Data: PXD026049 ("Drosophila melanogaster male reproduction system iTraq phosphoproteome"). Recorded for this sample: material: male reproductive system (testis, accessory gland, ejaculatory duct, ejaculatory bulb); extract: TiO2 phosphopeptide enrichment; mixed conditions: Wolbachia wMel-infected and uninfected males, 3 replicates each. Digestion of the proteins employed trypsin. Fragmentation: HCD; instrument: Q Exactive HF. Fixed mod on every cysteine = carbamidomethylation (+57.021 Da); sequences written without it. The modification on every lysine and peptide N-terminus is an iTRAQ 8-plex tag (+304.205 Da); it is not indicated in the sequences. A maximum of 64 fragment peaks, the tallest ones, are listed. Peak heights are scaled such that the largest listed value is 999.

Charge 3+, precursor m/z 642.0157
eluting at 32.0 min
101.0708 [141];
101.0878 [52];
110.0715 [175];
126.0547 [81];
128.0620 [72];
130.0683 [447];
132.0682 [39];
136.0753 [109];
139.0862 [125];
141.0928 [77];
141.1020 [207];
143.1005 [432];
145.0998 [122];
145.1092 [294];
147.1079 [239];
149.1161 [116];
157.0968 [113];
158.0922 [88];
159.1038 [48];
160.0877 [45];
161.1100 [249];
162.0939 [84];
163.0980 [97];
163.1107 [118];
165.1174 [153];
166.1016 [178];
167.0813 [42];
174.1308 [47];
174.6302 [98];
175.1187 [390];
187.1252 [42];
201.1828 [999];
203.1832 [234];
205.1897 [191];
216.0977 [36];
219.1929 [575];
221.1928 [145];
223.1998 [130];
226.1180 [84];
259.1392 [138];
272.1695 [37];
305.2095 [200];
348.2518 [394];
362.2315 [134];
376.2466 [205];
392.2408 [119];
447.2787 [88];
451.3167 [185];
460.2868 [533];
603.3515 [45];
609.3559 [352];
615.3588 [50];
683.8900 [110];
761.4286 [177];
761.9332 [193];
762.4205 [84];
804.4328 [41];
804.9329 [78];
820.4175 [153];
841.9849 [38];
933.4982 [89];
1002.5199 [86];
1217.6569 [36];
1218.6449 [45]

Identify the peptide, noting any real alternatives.
SKS(+79.97)LSSADALTR
Chance of being right: 0.98
Could also be: nothing close

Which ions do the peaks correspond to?
mz,ion
175.1187,y1
460.2868,y4
820.4175,y8
933.4982,y9
392.2408,b1
158.0922,y1-NH3
259.1392,y2-NH3
1002.5199,y10-H3PO4
683.8900,b8-H3PO4 2+
609.3559,p-H3PO4 3+
305.2095,cleaved tag

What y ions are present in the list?
y1, y4, y8 and y9.

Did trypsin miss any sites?
Uncut after K2; total 1.

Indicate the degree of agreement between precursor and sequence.
Calc. m/z 642.0169, error -1.8 ppm.

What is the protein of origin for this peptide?
LP20791p (Dmel\CG13124, Q9VL73), residues 258 to 269.